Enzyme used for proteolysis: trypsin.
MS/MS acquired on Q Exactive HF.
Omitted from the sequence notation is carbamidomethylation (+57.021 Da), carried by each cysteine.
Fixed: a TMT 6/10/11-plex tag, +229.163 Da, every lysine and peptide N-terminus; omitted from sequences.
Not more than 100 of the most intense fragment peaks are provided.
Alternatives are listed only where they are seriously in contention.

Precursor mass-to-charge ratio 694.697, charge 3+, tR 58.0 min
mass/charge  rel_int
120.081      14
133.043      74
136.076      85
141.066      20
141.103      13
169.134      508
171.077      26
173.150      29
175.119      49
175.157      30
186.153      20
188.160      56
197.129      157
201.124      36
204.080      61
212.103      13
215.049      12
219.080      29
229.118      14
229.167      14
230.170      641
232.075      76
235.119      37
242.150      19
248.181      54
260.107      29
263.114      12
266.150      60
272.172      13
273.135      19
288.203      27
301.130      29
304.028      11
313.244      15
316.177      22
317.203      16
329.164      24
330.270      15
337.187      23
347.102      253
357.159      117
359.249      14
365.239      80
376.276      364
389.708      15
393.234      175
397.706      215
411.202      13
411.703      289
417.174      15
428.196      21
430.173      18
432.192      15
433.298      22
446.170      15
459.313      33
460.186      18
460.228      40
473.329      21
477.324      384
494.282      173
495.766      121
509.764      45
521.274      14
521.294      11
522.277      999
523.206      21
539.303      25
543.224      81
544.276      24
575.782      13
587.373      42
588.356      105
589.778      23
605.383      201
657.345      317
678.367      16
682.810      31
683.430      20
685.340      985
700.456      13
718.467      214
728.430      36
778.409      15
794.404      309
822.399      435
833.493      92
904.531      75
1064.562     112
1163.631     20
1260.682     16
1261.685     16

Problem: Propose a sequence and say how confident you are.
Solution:
1) YEYHPVCADLQTK (prob. 0.99)

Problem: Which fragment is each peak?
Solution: imm C(cam) at 133.043; imm Y at 136.076; internal PV-28 at 169.134; internal PV at 197.129; internal DL-28 at 201.124; internal CA-28 at 204.080; internal DL at 229.118; cleaved tag at 230.170; internal CA at 232.075; internal HP at 235.119; internal LQ at 242.150; internal VC at 260.107; internal YH-28 at 273.135; internal YH at 301.130; internal CAD at 347.102; internal PVC at 357.159; y1-17 at 359.249; a1 at 365.239; y1 at 376.276; b1 at 393.234; b4^2 at 411.703; internal PVCA at 428.196; internal EYH at 430.173; internal VCAD at 446.170; y2-18 at 459.313; internal CADL at 460.186; b5^2 at 460.228; y2 at 477.324; a2 at 494.282; b6^2 at 509.764; b2 at 522.277; internal PVCAD at 543.224; y3-18 at 587.373; y3-17 at 588.356; b7^2 at 589.778; y3 at 605.383; a3 at 657.345; b9^2 at 682.810; b3 at 685.340; y4-18 at 700.456; y4 at 718.467; a4 at 794.404; b4 at 822.399; y5 at 833.493; y6 at 904.531; y7 at 1064.562; y8 at 1163.631; y9 at 1260.682; y9 13C at 1261.685

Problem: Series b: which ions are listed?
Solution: b1, b2, b3, b4, b5, b6, b7 and b9.

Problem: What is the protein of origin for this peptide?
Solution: MICOS complex subunit Mic19 (Chchd3, Q9CRB9), residues 177 to 189.